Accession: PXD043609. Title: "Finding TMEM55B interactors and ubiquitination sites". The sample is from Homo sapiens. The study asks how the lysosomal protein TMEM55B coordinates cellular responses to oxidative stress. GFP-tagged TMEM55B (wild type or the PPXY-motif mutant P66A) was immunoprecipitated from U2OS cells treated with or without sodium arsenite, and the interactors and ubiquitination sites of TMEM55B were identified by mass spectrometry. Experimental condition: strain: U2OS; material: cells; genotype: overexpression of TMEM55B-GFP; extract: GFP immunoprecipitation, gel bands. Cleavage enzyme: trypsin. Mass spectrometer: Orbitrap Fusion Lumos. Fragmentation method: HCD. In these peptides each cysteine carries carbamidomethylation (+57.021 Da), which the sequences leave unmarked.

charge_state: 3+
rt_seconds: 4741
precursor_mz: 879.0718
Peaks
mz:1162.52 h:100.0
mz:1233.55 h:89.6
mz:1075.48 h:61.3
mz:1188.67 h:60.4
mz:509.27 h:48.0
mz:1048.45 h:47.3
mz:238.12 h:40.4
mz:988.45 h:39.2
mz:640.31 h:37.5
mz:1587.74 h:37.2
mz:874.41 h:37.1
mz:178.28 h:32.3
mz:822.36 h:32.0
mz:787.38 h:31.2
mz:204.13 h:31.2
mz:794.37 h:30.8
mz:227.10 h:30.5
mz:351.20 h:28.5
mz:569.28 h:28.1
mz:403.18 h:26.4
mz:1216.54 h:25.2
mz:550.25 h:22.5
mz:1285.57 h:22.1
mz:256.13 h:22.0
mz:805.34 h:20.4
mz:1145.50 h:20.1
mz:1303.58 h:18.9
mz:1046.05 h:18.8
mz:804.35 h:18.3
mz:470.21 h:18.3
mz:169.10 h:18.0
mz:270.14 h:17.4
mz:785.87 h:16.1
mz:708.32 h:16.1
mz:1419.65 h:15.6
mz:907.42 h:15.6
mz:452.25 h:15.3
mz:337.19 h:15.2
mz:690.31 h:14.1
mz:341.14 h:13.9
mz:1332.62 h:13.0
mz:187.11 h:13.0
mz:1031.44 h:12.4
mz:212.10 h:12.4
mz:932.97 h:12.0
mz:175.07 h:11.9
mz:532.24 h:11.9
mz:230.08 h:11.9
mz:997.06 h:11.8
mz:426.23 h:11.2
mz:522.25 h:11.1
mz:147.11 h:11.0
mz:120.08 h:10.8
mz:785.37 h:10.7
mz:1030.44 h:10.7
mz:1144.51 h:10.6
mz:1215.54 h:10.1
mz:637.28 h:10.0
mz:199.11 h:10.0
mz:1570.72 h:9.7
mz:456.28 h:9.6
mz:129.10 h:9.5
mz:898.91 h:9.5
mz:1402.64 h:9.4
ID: SSLDFSANPEPASVASSNSFMGTFGK
Reliability: 0.99
Chemical formula: C114H171N29O41S; Calculated mass: 2634.1908 Da; Precursor error: +1.1 ppm; Cleavages seen: 22 of 25; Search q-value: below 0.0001; Protein: Leucine-rich repeats and immunoglobulin-like domains protein 3 (LRIG3, Q6UXM1); Position in protein: 1018-1043; Residues whose order the peaks leave open: L3-D4, P9-E10
Fragment ions: y1 = 147.11; y2 = 204.13; y3 = 351.20; y4 = 452.25; y5 = 509.27; y6 = 640.31; y7 = 787.38; y8 = 874.41; y9 = 988.45; y10 = 1075.48; y11 = 1162.52; y12 = 1233.55; y13 = 1332.62; y14 = 1419.65; y16 = 1587.74; y16++ = 794.37; y18++ = 907.42; b2 = 175.07; b4 = 403.18; b5 = 550.25; b6 = 637.28; b7 = 708.32; b8 = 822.36; b10 = 1048.45; b11 = 1145.50; b12 = 1216.54; b13 = 1303.58; b14 = 1402.64; y1-H2O = 129.10; y2-NH3 = 187.11; y11-H2O = 1144.51; y12-H2O = 1215.54; y16-NH3 = 1570.72; y16-H2O++ = 785.37; y18-NH3++ = 898.91; b3-H2O = 270.14; b5-H2O = 532.24; b7-H2O = 690.31; b8-H2O = 804.35; b8-NH3 = 805.34; b10-H2O = 1030.44; b10-NH3 = 1031.44; b13-H2O = 1285.57; a5 = 522.25; int(PA) = 169.10; int(PE-CO) = 199.11; int(NP) = 212.10; int(PE) = 227.10; int(PAS-H2O) = 238.12; int(PAS) = 256.13; int(NPE) = 341.14; int(PASVA) = 426.23; immonium F = 120.08; y16-H2O++ isotope = 785.87